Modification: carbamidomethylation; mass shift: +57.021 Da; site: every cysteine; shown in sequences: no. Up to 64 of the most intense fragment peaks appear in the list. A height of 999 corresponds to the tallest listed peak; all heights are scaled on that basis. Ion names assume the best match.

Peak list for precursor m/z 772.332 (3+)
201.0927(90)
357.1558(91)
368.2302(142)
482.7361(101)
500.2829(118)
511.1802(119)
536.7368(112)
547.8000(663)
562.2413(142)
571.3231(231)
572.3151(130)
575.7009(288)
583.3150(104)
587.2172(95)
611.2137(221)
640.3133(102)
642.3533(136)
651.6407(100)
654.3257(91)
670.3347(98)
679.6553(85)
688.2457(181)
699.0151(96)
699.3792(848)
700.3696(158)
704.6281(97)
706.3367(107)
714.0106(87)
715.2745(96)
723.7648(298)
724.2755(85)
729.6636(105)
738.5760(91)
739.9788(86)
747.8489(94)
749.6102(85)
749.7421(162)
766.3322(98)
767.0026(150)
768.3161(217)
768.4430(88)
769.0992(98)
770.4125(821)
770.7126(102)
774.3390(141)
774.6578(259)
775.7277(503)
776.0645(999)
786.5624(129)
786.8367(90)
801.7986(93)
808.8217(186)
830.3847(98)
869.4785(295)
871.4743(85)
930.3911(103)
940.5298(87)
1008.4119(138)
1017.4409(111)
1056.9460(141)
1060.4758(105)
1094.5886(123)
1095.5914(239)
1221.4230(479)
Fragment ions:
500.2829	y4
571.3231	y5 +A
642.3533	y6 +A
699.3792	y7 +G
770.4125	y8 +A
869.4785	y9 +V
940.5298	y10 +A
1094.5886	y12 +PG
547.8000	y12^2
583.3150	y13^2 +A
511.1802	b9^2
575.7009	b10^2 +E
1221.4230	b11 +A
611.2137	b11^2
688.2457	b13^2 +PG
723.7648	b14^2 +A
808.8217	b16^2 +VA
766.3322	prec-H2O^3
Proposed peptides:
1. EMAHGS[Phospho]QEAEAPGAVAGAAEVPR 0.90
PTMs: phosphorylation on S6; Monoisotopic mass: 2314.0049 Da; Bond coverage: 10 of 22; Protein's organism: Homo sapiens

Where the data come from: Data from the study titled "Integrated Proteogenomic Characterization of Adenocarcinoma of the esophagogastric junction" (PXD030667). This sample is of Homo sapiens origin. Protease for the digest: trypsin. Measured on autoflex.